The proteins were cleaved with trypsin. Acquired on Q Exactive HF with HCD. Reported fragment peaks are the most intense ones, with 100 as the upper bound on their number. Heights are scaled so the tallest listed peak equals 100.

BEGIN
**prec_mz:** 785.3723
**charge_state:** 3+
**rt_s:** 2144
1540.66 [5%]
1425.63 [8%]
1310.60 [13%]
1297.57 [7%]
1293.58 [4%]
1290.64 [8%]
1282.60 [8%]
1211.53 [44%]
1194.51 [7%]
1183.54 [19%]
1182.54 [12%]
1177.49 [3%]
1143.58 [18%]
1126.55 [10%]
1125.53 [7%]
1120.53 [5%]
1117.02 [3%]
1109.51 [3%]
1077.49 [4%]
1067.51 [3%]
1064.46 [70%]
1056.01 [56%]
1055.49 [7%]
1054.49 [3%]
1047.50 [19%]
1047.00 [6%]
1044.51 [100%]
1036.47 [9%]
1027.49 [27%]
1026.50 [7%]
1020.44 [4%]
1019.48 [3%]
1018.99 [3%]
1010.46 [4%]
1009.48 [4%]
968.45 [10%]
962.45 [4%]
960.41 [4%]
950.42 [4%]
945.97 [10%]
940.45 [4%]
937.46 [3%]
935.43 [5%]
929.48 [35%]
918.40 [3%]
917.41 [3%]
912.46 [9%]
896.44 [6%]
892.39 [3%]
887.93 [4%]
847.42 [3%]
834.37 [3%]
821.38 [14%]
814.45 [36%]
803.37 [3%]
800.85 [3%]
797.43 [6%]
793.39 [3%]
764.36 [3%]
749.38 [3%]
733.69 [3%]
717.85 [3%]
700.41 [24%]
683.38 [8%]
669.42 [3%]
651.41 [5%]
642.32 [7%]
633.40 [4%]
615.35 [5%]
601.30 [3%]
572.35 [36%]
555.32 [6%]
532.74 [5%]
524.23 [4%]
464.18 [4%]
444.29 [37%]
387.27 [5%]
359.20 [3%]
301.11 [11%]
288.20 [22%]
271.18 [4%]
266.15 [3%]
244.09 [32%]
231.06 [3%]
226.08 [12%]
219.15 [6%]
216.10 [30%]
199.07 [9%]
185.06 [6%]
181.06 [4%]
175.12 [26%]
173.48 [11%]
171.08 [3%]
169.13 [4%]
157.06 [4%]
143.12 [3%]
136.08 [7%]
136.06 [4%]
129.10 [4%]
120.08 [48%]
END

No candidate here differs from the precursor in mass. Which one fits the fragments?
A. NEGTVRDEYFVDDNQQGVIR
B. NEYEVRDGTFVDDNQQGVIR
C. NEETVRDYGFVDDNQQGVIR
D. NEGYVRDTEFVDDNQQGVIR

Option D. b and y ions matched in the spectrum: 22 for A, 20 for B, 20 for C and 26 for D.

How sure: firm
Fragment matches:
y1 +R 175.12
y2 +I 288.20
y3 +V 387.27
y4 +G 444.29
y5 +Q 572.35
y6 +Q 700.41
y7 +N 814.45
y8 +D 929.48
y9 +D 1044.51
y10 +V 1143.58
y11 +F 1290.64
y15^2+ 896.44
y16^2+ +V 945.97
y18^2+ +GY 1056.01
y19^2+ +E 1120.53
b2 +NE 244.09
b3 +G 301.11
b4 +Y 464.18
b7 +VRD 834.37
b8 +T 935.43
b9 +E 1064.46
b9^2+ 532.74
b10 +F 1211.53
b11 +V 1310.60
b12 +D 1425.63
b13 +D 1540.66
y2-NH3 271.18
y5-NH3 555.32
y6-NH3 683.38
y7-NH3 797.43
y8-NH3 912.46
y9-H2O 1026.50
y10-NH3 1126.55
y15-NH3^2+ 887.93
y16-NH3^2+ 937.46
y17-NH3^2+ 1018.99
y18-H2O^2+ 1047.00
y18-NH3^2+ 1047.50
b2-H2O 226.08
b8-H2O 917.41
b8-NH3 918.40
b9-NH3^2+ 524.23
b10-NH3 1194.51
b11-NH3 1293.58
a2 216.10
a9 1036.47
a10 1183.54
a11 1282.60
int(DD) 231.06
immonium F 120.08
immonium Y 136.08